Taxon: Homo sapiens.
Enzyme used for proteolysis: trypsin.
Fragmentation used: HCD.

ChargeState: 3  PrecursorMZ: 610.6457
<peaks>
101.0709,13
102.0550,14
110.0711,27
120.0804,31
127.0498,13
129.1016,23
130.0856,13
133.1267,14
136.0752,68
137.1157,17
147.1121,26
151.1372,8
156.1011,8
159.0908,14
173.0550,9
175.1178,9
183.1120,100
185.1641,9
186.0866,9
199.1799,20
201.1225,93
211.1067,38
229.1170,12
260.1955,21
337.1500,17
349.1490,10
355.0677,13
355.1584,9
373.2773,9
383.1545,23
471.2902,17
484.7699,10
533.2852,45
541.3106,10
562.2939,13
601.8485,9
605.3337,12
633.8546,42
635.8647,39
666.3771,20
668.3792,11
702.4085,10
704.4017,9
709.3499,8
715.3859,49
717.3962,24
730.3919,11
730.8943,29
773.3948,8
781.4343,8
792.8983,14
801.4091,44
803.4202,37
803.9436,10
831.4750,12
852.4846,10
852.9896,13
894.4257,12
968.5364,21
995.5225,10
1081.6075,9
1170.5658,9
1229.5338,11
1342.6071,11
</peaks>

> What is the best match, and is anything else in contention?
EVGDYGQLHETEVLLK (firm, 99%)

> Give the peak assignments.
mz,ion
201.1225,a2
136.0752,imm(Y)
715.3859,y12++
801.4091,y14++
633.8546,y11++
211.1067,b2-H2O
110.0711,imm(H)
147.1121,y1
129.1016,y1-H2O
383.1545,b4-H2O
260.1955,y2
968.5364,y8
102.0550,a1
792.8983,y14-NH3++
130.0856,y1-NH3
101.0709,imm(Q)
605.3337,y10++
831.4750,y7
229.1170,b2
1229.5338,b11
541.3106,y9++
484.7699,y8++
349.1490,int(YGQ)
373.2773,y3
186.0866,int(GQ)
1081.6075,y9
173.0550,int(GD)

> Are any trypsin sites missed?
Missed cleavages: none.